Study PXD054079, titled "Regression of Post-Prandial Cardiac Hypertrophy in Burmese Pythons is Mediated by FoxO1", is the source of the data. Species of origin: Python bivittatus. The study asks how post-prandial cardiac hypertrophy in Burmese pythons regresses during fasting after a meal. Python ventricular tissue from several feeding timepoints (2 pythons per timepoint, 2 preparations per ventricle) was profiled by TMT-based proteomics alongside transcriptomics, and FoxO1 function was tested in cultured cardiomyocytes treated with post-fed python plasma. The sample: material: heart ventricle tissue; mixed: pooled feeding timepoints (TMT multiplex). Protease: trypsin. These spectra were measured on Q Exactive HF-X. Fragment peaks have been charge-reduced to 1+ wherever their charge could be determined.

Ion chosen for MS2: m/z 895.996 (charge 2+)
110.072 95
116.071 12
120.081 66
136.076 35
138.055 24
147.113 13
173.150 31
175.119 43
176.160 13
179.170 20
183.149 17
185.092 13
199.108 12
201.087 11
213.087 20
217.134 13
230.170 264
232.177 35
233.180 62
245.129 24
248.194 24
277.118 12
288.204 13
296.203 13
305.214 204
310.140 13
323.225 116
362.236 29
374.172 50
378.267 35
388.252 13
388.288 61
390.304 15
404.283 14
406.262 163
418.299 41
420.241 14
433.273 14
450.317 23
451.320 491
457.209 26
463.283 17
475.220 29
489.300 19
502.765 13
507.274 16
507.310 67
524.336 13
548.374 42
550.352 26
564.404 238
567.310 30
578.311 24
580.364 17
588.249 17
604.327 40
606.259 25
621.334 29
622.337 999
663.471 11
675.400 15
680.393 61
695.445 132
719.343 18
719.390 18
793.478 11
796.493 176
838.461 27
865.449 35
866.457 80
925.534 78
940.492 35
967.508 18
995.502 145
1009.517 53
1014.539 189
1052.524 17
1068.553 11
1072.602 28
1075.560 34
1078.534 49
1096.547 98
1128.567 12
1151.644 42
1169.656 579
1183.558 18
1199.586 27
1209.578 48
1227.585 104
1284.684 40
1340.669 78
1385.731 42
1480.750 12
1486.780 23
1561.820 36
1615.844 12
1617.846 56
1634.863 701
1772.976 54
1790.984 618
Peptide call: [TMTpro]-TTDPFETMLK[TMTpro]
Est. probability: 0.99
PTMs: a TMTpro tag on the N-terminus and a TMTpro tag on K10
Monoisotopic mass: 1789.9781 Da
Matched intensity: 64%
Bond coverage: 9 of 9
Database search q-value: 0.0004
Protein: Cytochrome P450 20A1 (LOC103061083, A0A9F3QVR0)
Residues: 92-101
Peak assignments: 120.08 imm F; 185.09 int. DP-CO; 213.09 int. DP; 217.13 int. PF-CO; 245.13 int. PF; 277.12 int. FE; 305.21 cleaved tag; 374.17 int. PFE; 378.27 a1; 406.26 b1; 451.32 y1; 475.22 int. PFET; 489.30 b2-H2O; 507.31 b2; 564.40 y2; 604.33 b3-H2O; 606.26 int. PFETM; 622.34 b3; 695.45 y3; 719.34 int. PFETML; 719.39 b4; 796.49 y4; 838.46 a5; 866.46 b5; 925.53 y5; 967.51 a6; 995.50 b6; 1068.55 a7; 1072.60 y6; 1078.53 b7-H2O; 1096.55 b7; 1151.64 y7-H2O; 1169.66 y7; 1199.59 a8; 1209.58 b8-H2O; 1227.59 b8; 1284.68 y8; 1340.67 b9; 1385.73 y9; 1790.98 precursor